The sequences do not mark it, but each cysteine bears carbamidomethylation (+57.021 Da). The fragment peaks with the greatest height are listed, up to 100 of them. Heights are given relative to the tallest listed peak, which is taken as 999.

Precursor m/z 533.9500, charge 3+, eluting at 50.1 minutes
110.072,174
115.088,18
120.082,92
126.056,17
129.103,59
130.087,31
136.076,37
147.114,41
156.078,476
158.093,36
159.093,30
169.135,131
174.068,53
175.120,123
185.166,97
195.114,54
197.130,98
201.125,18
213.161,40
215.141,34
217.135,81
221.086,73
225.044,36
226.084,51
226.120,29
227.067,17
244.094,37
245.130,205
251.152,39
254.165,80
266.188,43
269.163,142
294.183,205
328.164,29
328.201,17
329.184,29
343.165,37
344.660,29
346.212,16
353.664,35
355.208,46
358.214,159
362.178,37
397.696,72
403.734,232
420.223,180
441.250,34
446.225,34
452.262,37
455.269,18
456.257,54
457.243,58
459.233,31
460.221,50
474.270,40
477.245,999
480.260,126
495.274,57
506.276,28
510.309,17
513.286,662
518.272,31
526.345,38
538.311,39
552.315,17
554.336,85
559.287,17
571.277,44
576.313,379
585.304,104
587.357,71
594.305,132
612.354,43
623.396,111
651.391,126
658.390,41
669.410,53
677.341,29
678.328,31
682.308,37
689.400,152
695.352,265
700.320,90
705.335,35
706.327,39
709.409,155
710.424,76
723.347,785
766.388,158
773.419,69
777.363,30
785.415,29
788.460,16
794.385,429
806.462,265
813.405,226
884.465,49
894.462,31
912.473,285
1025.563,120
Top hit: RPPENEAPPVPFLH, confident, 99%
Modified residues: none
Monoisotopic mass: 1598.8205 Da
Error: +4.8 ppm
Matched intensity: 50%
Bond coverage: 10 of 13
Protein match: GPI-anchor transamidase component PIGT (PIGT, Q969N2)
Protein positions: 340-353
Measured neutral mass: 1598.828 Da
Peak identities:
- immonium H, 110.072
- immonium F, 120.082
- y1+, 156.078
- y2-H2O+, 251.152
- b2+, 254.165
- y2+, 269.163
- PPV internal, 294.183
- b6-NH3++, 353.664
- y6++, 355.208
- PFL internal, 358.214
- b6++, 362.178
- b7++, 397.696
- y7++, 403.734
- PVPF internal, 441.250
- b8++, 446.225
- a4+, 452.262
- b4+, 480.260
- y4-H2O+, 495.274
- y4+, 513.286
- PVPFL internal, 554.336
- b5+, 594.305
- y5+, 612.354
- PPVPFL internal, 651.391
- a6+, 695.352
- b6-H2O+, 705.335
- b6-NH3+, 706.327
- y6+, 709.409
- b6+, 723.347
- a7+, 766.388
- b7-NH3+, 777.363
- b7+, 794.385
- y7+, 806.462

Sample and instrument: Source species: Homo sapiens. Fragmentation = HCD.